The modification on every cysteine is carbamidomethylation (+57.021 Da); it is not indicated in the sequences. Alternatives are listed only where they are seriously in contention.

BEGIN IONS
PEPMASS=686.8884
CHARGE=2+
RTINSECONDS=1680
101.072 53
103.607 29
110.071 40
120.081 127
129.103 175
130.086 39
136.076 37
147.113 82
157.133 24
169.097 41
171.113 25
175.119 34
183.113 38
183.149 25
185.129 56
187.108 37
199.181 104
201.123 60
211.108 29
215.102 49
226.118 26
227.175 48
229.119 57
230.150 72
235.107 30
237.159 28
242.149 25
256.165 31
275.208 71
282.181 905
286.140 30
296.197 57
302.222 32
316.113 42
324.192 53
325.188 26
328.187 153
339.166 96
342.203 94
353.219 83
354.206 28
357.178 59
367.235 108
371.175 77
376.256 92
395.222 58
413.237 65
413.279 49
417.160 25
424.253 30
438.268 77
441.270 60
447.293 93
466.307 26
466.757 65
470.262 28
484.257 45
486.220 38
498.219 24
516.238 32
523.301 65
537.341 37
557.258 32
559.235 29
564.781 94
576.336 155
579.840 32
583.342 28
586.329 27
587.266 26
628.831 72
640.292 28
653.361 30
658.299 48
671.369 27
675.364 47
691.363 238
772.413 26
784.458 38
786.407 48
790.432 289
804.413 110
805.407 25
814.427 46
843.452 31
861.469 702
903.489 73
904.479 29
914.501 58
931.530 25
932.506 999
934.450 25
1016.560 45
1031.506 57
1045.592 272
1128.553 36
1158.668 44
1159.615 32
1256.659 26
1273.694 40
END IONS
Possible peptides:
1. VS(fo)LLAAVDEATKK: 0.65
2. (fo)-VSLLAAVDEATKK: 0.25
Source protein: Apolipoprotein A-I (APOA1, A0A452S0P0)
Neutral mass: 1371.762 Da
Fragment ions (top candidate): 129.10 = y1-H2O, 130.09 = y1-NH3, 147.11 = y1, 157.13 = int LA-CO, 171.11 = int AV, 185.13 = int LA, 187.11 = a2, 199.18 = int LL-CO, 201.12 = int S(fo)L-CO, 211.11 = int S(fo)L-H2O, 215.10 = b2, 227.18 = int LL, 229.12 = int S(fo)L, 230.15 = int TK, 242.15 = int AAV, 256.17 = int LAA, 275.21 = y2, 286.14 = int AVD, 316.11 = int DEA, 324.19 = int S(fo)LL-H2O, 328.19 = b3, 342.20 = int S(fo)LL, 357.18 = int AAVD, 376.26 = y3, 413.24 = int S(fo)LLA, 413.28 = a4, 417.16 = int DEAT, 441.27 = b4, 447.29 = y4, 466.76 = y9^2, 523.30 = y10^2, 576.34 = y5, 579.84 = y11^2, 583.34 = b6, 691.36 = y6, 772.41 = y7-H2O, 790.43 = y7, 843.45 = y8-H2O, 861.47 = y8, 914.50 = y9-H2O, 932.51 = y9, 1045.59 = y10, 1158.67 = y11, 1273.69 = y12

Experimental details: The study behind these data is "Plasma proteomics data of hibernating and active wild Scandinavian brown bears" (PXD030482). This one is from Ursus arctos arctos. Digestion of the proteins employed trypsin. Run on Q Exactive HF, fragmented with HCD.